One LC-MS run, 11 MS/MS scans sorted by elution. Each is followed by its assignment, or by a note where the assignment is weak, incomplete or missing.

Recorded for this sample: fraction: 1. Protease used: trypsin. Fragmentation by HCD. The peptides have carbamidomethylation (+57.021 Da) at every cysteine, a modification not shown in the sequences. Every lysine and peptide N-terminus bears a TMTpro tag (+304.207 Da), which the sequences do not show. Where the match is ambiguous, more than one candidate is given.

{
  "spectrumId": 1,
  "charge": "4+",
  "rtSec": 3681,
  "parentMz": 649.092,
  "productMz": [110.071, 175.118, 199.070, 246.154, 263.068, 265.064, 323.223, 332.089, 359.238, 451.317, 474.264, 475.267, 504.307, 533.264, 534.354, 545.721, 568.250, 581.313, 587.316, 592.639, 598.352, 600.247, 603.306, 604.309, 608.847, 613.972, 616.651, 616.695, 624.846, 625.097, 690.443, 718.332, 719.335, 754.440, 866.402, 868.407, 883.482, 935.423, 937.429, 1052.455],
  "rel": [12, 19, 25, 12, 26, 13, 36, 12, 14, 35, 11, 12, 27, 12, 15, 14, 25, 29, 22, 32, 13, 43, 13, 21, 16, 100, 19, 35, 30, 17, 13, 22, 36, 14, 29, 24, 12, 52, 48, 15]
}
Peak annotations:
110.071	H immonium
451.317	y1
504.307	b4-H3PO4²⁺
533.264	b8³⁺
534.354	y2-CH4SO
598.352	y2
613.972	b10³⁺
690.443	y4-CH4SO
754.440	y4
883.482	y5
Possible sequences: {"NSKS[+79.9663]PEEHLEGVM[+15.9949]K": "55%", "NS[+79.9663]KSPEEHLEGVM[+15.9949]K": "15%"}

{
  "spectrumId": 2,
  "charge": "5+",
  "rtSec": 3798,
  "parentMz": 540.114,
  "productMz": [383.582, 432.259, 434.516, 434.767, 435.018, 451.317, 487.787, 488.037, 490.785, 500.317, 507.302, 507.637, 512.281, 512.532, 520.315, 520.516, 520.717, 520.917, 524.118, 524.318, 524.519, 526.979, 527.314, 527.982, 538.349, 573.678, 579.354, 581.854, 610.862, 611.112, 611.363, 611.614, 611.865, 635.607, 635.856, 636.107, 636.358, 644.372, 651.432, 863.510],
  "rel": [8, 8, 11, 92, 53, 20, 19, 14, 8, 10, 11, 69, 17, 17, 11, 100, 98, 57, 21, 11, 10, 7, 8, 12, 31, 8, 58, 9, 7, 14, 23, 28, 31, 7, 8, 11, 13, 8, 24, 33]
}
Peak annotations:
383.582	b5³⁺
432.259	y5²⁺
451.317	y1
500.317	b8³⁺
520.516	prec-H3PO4⁵⁺
520.717	prec-H3PO4⁵⁺ iso1
520.917	prec-H3PO4⁵⁺ iso2
538.349	y2
651.432	y3
863.510	y5
Possible sequences: {"KGPTRPPRPGT[+79.9663]PDLSK": "45%", "KGPT[+79.9663]RPPRPGTPDLSK": "25%"}

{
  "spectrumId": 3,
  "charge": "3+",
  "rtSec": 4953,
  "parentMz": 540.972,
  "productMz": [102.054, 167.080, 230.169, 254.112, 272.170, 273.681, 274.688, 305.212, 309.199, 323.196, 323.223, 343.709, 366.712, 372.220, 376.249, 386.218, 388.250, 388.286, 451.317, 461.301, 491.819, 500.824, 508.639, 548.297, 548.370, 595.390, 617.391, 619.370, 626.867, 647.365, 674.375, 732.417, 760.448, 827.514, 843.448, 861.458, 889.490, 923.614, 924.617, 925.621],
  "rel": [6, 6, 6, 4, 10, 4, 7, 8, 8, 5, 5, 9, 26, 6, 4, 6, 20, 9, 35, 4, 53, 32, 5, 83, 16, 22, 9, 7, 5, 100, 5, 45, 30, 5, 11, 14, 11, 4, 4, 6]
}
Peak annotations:
102.054	E immonium
167.080	int(S[-18.0106]P)
274.688	y2²⁺
305.212	tag ion
309.199	y3²⁺
366.712	y4²⁺
376.249	b1
451.317	y1
548.297	b3
548.370	y2
617.391	y3
619.370	a4
647.365	b4
732.417	y4
760.448	b5
843.448	y5-H2O
861.458	y5
889.490	b6
Possible sequences: {"AGDVLEDS[-18.0106]PK": "90%"}
Calculated monoisotopic mass: 1619.9016 Da
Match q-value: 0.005

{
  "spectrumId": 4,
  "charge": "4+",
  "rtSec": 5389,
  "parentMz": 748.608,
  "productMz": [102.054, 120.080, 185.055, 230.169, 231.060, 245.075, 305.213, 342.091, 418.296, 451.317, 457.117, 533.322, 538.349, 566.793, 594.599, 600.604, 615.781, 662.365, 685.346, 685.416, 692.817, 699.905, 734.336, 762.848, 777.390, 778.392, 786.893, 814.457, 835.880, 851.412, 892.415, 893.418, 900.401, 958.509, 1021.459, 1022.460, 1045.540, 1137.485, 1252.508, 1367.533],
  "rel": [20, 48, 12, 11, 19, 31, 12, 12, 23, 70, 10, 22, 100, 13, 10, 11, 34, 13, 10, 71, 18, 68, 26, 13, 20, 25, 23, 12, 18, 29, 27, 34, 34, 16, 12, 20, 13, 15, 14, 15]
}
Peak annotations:
102.054	E immonium
120.080	F immonium
305.213	tag ion
451.317	y1
538.349	y2
566.793	b9-H3PO4²⁺
615.781	b9²⁺
685.416	y3
692.817	b11²⁺
734.336	b12-H2O²⁺
762.848	b13-H2O²⁺
786.893	b14-H3PO4²⁺
814.457	y4
835.880	b14²⁺
851.412	b15-H3PO4²⁺
900.401	b15²⁺
958.509	y6
1045.540	y7
Possible sequences: {"RASLS[+79.9663]CGGGPGTGQEFSGSEFSK": "65%", "RAS[+79.9663]LSCGGGPGTGQEFSGSEFSK": "20%"}

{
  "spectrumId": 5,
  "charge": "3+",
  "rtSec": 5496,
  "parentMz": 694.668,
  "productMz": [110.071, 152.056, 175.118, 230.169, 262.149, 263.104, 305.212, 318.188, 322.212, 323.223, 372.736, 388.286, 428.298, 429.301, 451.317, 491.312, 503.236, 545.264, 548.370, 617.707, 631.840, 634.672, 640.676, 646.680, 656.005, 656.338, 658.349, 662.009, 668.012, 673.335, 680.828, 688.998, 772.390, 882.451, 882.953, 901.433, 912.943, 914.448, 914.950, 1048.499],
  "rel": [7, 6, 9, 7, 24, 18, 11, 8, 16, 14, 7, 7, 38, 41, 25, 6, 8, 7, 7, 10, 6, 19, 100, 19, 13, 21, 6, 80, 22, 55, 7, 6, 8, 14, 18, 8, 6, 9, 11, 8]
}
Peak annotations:
175.118	y1
262.149	y2
305.212	tag ion
322.212	b3-H3PO4²⁺
372.736	b4-H3PO4²⁺
545.264	y5-CH4SO
631.840	b8-H3PO4²⁺
658.349	y6-CH4SO
662.009	prec-H3PO4³⁺
673.335	prec-CH4SO³⁺
680.828	b8²⁺
688.998	prec-NH3³⁺
772.390	y7-CH4SO
901.433	y8-CH4SO
1048.499	y9-CH4SO
Possible sequences: {"RLS[+79.9663]TQFENLM[+15.9949]AESR": "40%"}

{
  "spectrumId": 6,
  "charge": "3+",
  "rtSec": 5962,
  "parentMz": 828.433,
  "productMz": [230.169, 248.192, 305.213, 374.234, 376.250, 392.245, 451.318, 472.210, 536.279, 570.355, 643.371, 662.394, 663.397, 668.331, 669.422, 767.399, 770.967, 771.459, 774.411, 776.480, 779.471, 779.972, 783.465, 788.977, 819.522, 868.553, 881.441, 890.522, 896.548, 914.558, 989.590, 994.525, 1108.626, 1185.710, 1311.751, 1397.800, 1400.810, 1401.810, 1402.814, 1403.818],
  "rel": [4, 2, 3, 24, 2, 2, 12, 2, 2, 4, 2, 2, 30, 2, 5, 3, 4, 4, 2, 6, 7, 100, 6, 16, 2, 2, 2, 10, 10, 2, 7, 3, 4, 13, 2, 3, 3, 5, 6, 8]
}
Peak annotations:
305.213	tag ion
376.250	b1
451.318	y1
643.371	b4-H3PO4
819.522	y5
1185.710	y9
Possible sequences: {"APST[+79.9663]PVPPS[+79.9663]PAPTPGLTK": "25%", "APS[+79.9663]TPVPPS[+79.9663]PAPTPGLTK": "10%"}

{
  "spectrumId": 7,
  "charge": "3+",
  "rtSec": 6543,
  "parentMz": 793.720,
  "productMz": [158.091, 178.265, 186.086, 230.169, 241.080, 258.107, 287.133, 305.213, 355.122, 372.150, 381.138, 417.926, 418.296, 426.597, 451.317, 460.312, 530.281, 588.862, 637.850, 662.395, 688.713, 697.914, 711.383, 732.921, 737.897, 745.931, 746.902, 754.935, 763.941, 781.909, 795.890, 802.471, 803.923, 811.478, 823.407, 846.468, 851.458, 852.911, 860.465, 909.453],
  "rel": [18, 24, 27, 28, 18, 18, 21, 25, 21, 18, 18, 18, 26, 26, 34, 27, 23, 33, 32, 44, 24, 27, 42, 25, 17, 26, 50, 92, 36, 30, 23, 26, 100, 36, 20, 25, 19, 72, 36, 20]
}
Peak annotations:
287.133	y3-H2O
305.213	tag ion
372.150	int(QEN)
418.296	b1
460.312	b3-H3PO4²⁺
637.850	b6-H3PO4²⁺
711.383	b7-H3PO4²⁺
746.902	b8-H3PO4²⁺
795.890	b8²⁺
803.923	b9-H3PO4²⁺
852.911	b9²⁺
860.465	b10-H3PO4²⁺
909.453	b10²⁺
Possible sequences: {"LKS[+79.9663]STS[+79.9663]FANIQENAT": "40%", "LKS[+79.9663]S[+79.9663]TSFANIQENAT": "20%", "LKS[+79.9663]ST[+79.9663]SFANIQENAT": "15%", "LKSS[+79.9663]TS[+79.9663]FANIQENAT": "15%"}

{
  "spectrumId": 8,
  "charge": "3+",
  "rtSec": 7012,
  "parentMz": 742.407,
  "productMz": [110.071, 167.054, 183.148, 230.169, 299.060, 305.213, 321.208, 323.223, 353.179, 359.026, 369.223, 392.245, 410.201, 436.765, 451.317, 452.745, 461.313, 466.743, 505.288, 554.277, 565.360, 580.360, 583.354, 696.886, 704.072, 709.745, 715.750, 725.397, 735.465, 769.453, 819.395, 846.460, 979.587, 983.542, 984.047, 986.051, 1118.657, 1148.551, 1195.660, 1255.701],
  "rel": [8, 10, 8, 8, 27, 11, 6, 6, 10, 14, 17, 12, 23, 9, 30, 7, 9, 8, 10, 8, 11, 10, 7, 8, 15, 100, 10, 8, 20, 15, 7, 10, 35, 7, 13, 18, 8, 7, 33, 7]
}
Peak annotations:
110.071	H immonium
305.213	tag ion
436.765	y5²⁺
451.317	y1
461.313	b1
505.288	b7-H3PO4²⁺
554.277	b7²⁺
565.360	y2
696.886	b10-H3PO4²⁺
709.745	prec-H3PO4³⁺
725.397	b11-H3PO4²⁺
735.465	y4
1118.657	y7
1255.701	b9-H3PO4
Possible sequences: {"RPPS[+79.9663]IGDVFHGLNK": "90%"}
Calculated monoisotopic mass: 2224.2015 Da
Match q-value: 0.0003

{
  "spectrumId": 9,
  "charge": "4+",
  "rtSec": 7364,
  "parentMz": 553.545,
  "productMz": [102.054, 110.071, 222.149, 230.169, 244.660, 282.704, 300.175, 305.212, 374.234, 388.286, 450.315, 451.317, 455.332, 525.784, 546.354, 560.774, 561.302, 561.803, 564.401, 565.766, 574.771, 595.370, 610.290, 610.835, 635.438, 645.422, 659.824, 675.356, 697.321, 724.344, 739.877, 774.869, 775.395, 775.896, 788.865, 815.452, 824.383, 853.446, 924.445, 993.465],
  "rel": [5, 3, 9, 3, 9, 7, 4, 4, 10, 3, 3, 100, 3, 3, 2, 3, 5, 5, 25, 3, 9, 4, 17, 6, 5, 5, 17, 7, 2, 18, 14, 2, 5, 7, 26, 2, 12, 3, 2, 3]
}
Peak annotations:
102.054	E immonium
110.071	H immonium
282.704	y2²⁺
305.212	tag ion
374.234	y4-NH3²⁺
451.317	y1
525.784	b7-H3PO4²⁺
561.302	b8-H3PO4²⁺
561.803	b8-H3PO4²⁺ iso1
564.401	y2
565.766	b7-H2O²⁺
574.771	b7²⁺
610.290	b8²⁺
610.835	b9-H3PO4²⁺
635.438	y3
659.824	b9²⁺
675.356	b10-H3PO4²⁺
697.321	b3
724.344	b10²⁺
739.877	b11-H3PO4²⁺
775.395	b12-H3PO4²⁺
775.896	b12-H3PO4²⁺ iso1
788.865	b11²⁺
824.383	b12²⁺
924.445	b5
993.465	b6-H2O
Possible sequences: {"S[+79.9663]PQNLSHAVEEALK": "98%"}
Calculated monoisotopic mass: 2210.1593 Da
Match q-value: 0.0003

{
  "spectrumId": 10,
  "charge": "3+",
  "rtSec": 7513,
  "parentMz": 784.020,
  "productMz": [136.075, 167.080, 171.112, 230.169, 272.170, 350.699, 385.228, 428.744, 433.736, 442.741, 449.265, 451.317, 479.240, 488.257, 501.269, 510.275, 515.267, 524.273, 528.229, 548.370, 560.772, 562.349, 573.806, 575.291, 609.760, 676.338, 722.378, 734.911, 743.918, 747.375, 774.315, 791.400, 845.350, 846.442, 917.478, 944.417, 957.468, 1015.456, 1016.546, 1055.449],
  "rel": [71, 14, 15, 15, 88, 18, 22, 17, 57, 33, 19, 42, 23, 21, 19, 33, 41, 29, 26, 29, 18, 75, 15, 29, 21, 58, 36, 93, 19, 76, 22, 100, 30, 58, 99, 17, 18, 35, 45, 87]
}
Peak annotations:
136.075	Y immonium
171.112	int(GL)
272.170	y2
449.265	b2
488.257	y4-H3PO4
562.349	b3
575.291	y5-H3PO4
676.338	y6-H3PO4
722.378	b4
747.375	y7-H3PO4
774.315	y6
791.400	b5-H3PO4
845.350	y7
846.442	y8-H3PO4
917.478	y9-H3PO4
944.417	y8
1015.456	y9
1016.546	y10-H3PO4
1055.449	b7-H2O
Possible sequences: {"SGLCS[+79.9663]PSYVAVATSFS[+79.9663]PR": "98%"}
Calculated monoisotopic mass: 2349.0438 Da

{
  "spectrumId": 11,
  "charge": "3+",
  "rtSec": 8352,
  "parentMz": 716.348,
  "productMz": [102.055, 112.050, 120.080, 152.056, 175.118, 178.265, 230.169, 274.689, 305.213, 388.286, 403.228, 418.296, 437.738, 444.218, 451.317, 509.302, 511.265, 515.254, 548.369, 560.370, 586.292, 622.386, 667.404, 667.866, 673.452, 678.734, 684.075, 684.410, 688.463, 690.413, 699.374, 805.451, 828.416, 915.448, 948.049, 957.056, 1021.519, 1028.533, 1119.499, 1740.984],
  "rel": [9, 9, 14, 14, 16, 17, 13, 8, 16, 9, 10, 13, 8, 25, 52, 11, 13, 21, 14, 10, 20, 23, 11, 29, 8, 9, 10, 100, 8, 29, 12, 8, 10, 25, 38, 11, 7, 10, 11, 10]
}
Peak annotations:
102.055	E immonium
120.080	F immonium
175.118	y1
305.213	tag ion
444.218	y4
509.302	b2
515.254	y5
586.292	y6
622.386	b3
699.374	y7
805.451	b5-H3PO4
828.416	y8
915.448	y9
1021.519	b7-H3PO4
1028.533	y10
1119.499	b7
Possible sequences: {"GFLNS[+79.9663]SELSELAAGPDR": "95%"}
Calculated monoisotopic mass: 2146.0268 Da
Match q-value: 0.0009